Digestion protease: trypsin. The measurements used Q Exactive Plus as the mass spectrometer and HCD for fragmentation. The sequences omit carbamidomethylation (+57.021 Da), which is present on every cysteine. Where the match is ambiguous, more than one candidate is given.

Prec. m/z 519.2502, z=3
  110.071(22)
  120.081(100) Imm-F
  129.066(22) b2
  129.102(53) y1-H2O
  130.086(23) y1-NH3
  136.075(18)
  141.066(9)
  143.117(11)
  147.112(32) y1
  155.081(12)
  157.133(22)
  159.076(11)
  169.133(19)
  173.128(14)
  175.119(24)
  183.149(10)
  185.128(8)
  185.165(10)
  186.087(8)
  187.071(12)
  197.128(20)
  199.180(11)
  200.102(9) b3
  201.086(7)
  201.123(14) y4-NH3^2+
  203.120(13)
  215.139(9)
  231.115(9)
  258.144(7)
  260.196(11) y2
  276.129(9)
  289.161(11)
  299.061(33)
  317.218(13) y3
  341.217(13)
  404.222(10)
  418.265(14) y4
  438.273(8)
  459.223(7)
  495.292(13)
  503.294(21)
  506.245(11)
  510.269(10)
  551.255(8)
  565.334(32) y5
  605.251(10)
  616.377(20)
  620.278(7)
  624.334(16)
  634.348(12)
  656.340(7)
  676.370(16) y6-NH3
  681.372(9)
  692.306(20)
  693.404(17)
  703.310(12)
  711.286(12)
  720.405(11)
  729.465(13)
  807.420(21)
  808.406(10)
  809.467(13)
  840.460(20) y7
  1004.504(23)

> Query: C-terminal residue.
Lysine, i.e. K.

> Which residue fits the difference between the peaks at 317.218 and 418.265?
Difference 101.047, in line with threonine (T) (residue mass 101.048).

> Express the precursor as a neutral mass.
1554.729 Da, obtained as 3 × (m/z − 1.00728).

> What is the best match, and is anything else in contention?
AGAESDGQFQFTGIK
Assignment confidence: 0.99

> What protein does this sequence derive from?
ATP synthase F(0) complex subunit k, mitochondrial (Atp5mk, Q78IK2), residues 2 to 16.

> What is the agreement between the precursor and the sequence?
The deviation from the calculated m/z of 519.2511 is -1.7 ppm.